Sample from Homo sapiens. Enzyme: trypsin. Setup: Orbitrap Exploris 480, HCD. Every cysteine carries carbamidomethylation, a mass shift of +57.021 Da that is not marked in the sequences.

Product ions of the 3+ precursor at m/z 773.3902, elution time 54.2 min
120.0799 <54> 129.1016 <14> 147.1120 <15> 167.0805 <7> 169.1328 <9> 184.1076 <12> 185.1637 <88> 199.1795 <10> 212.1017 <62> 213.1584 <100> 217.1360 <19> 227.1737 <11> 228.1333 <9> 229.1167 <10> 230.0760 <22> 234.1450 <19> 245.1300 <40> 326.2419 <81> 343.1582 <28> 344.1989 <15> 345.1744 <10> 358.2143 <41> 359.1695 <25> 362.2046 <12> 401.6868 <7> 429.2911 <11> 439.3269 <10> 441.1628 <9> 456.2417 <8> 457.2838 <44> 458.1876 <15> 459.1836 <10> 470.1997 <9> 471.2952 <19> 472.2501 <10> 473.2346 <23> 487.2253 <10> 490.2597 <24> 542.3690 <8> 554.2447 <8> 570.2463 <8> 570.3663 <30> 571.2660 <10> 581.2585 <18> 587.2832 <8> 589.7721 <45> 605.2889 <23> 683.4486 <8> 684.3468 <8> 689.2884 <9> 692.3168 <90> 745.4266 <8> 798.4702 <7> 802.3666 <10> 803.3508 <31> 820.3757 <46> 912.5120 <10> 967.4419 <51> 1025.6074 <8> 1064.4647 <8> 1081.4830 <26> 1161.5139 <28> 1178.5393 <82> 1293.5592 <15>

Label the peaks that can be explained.
147.1120 is y1+ | 234.1450 is y2+ | 362.2046 is y3+ | 490.2597 is y4+ | 605.2889 is y5+ | 692.3168 is y6+ | 820.3757 is y7+ | 967.4419 is y8+ | 1081.4830 is y9+ | 1178.5393 is y10+ | 589.7721 is y10++ | 1293.5592 is y11+ | 213.1584 is b2+ | 326.2419 is b3+ | 457.2838 is b4+ | 570.3663 is b5+ | 683.4486 is b6+ | 798.4702 is b7+ | 912.5120 is b8+ | 1025.6074 is b9+ | 129.1016 is y1-H2O+ | 345.1744 is y3-NH3+ | 472.2501 is y4-H2O+ | 473.2346 is y4-NH3+ | 802.3666 is y7-H2O+ | 803.3508 is y7-NH3+ | 401.6868 is y7-H2O++ | 1064.4647 is y9-NH3+ | 1161.5139 is y10-NH3+ | 581.2585 is y10-NH3++ | 185.1637 is a2+ | 542.3690 is a5+ | 184.1076 is int(PN-CO) | 199.1795 is int(IL-CO) | 212.1017 is int(PN) | 217.1360 is int(LM-CO) | 227.1737 is int(IL) | 228.1333 is int(NL) | 229.1167 is int(LD) | 230.0760 is int(DN) | 245.1300 is int(LM) | 343.1582 is int(LDN) | 358.2143 is int(ILM) | 359.1695 is int(PNF) | 456.2417 is int(LLDN) | 458.1876 is int(DNLD) | 459.1836 is int(QSDQ) | 471.2952 is int(ILML) | 487.2253 is int(PNFQ) | 689.2884 is int(PNFQSD) | 120.0799 is immonium F

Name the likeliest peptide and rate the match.
VILMLLDNLDPNFQSDQQSK
Confidence: almost certain
Competing matches: none

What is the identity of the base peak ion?
Identity of m/z 213.1584: b2+ - the first 2 residues (VI), charge 1+.